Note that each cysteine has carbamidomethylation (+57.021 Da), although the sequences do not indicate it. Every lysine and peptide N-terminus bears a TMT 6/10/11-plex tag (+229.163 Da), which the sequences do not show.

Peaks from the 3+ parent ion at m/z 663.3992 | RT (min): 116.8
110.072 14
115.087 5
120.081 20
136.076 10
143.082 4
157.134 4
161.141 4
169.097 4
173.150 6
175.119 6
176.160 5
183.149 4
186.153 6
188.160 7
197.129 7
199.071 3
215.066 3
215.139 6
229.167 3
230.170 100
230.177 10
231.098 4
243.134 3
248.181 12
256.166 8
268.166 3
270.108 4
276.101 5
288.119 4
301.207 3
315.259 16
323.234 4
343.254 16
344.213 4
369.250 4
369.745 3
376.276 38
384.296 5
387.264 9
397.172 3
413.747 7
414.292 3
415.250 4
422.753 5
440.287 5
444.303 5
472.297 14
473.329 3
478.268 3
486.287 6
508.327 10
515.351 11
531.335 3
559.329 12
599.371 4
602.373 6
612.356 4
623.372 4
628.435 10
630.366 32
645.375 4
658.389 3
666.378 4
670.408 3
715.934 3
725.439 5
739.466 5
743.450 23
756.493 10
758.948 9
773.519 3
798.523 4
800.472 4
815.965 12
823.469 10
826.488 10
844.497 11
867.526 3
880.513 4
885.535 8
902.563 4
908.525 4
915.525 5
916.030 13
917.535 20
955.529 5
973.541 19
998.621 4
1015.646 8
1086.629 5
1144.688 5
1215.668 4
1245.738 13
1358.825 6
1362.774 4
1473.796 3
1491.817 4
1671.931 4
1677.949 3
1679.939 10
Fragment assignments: 376.276: y1, 323.234: y3++, 773.519: y4, 387.264: y4++, 902.563: y5, 1015.646: y6, 508.327: y6++, 1144.688: y7, 1245.738: y8, 623.372: y8++, 1358.825: y9, 758.948: y11++, 823.469: y12++, 343.254: b1, 472.297: b2, 559.329: b3, 630.366: b4, 743.450: b5, 844.497: b6, 973.541: b7, 1086.629: b8, 1215.668: b9, 515.351: y2-NH3, 628.435: y3-NH3, 756.493: y4-NH3, 885.535: y5-NH3, 998.621: y6-NH3, 612.356: b4-H2O, 725.439: b5-H2O, 826.488: b6-H2O, 955.529: b7-H2O, 315.259: a1, 444.303: a2, 531.335: a3, 602.373: a4, 197.129: LT-H2O internal, 215.139: LT internal, 231.098: TE internal, 243.134: EL internal, 270.108: ESA-H2O internal, 288.119: ESA internal, 230.170: cleaved tag
Candidate: LESALTELEQLRK, confident
Formula: C82[13C]8H156N20[15N]2O27; Bonds covered: 11 of 12; Protein: Nucleoprotein TPR (TPR, P12270); Measured neutral mass: 1987.176 Da; Order not shown by the fragments: L11-R12

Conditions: Derived from Homo sapiens. Experimental condition: run type: fraction series; material: cells; fraction: 6. Proteolytic enzyme: trypsin. Which instrument and fragmentation? Q Exactive HF and HCD.